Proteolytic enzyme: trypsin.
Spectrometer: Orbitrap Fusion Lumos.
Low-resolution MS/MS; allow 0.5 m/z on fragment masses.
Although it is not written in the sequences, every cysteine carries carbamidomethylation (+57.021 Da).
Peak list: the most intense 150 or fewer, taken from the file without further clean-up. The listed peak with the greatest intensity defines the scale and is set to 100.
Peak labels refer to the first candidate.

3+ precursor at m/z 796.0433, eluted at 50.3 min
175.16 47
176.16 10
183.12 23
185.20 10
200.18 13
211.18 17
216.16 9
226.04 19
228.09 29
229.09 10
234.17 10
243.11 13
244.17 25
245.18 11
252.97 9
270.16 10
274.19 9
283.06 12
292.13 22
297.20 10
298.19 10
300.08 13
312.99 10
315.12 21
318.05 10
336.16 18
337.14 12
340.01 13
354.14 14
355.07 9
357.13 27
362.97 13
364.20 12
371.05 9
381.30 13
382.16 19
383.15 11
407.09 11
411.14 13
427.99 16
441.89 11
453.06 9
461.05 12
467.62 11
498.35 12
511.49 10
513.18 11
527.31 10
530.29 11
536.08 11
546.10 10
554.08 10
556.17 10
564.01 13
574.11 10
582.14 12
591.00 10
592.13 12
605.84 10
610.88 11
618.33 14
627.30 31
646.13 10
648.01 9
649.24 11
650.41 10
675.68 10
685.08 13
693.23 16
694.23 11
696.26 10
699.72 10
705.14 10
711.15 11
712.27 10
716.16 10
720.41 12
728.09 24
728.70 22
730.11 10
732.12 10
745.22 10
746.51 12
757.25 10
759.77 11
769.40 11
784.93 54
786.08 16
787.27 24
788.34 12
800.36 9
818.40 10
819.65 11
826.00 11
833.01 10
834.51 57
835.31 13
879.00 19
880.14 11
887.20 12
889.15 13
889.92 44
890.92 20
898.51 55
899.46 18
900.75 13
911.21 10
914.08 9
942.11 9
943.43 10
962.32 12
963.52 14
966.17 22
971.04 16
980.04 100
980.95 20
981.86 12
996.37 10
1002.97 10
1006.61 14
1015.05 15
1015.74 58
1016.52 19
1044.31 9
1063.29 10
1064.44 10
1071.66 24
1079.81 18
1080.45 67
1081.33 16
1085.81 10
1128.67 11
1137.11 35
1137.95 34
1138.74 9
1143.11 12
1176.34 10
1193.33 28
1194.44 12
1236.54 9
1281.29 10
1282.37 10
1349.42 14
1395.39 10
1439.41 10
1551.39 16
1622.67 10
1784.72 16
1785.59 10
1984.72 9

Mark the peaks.
175.16 y1, 453.06 y3, 582.14 y4, 711.15 y5, 627.30 y9^2, 685.08 y10^2, 784.93 y12^2, 834.51 y13^2, 898.51 y14^2, 980.04 y15^2, 1015.74 y16^2, 1080.45 y17^2, 1137.11 y18^2, 228.09 b2, 357.13 b3, 818.40 b7, 696.26 b12^2, 693.23 y5-H2O, 411.14 b4-NH3, 800.36 b7-H2O, 200.18 a2, 889.92 y14-NH3^2 or y14-H2O^2

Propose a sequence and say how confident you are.
#1 INEAYQVLSDEEKREEYDR (99%)